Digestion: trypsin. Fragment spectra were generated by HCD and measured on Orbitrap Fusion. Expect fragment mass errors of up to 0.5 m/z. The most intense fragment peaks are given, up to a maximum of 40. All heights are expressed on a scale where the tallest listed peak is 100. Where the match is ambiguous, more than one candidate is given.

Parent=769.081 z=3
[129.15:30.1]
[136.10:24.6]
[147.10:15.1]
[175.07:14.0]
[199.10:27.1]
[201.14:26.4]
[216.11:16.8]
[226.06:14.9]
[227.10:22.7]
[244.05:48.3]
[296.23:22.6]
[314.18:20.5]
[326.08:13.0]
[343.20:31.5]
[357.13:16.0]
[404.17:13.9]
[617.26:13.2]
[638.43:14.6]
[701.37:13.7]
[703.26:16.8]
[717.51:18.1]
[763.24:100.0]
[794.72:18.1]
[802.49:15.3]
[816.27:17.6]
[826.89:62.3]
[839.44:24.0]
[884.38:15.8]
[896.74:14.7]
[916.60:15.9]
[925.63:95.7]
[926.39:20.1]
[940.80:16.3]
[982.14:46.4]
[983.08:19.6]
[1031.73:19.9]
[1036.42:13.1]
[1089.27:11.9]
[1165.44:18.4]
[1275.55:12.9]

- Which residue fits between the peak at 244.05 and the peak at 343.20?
  A difference of 99.15 is observed; it matches valine (V), residue mass 99.07.

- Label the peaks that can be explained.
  {"147.10": "y1 +K", "404.17": "y3 +KE", "701.37": "y6 +AII", "816.27": "y7 +D", "717.51": "y12++", "839.44": "y14++ +LM", "925.63": "y16++ +GD", "982.14": "y17++ +L", "1031.73": "y18++ +V", "1089.27": "y19++ +D", "244.05": "b2 +QD", "343.20": "b3 +V", "129.15": "y1-H2O", "916.60": "y16-H2O++", "226.06": "b2-H2O", "227.10": "b2-NH3", "326.08": "b3-NH3", "216.11": "a2", "763.24": "prec-H2O+++"}

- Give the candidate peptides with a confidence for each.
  {"QDVLGDLMSRNFIDAIIKEK": "high"}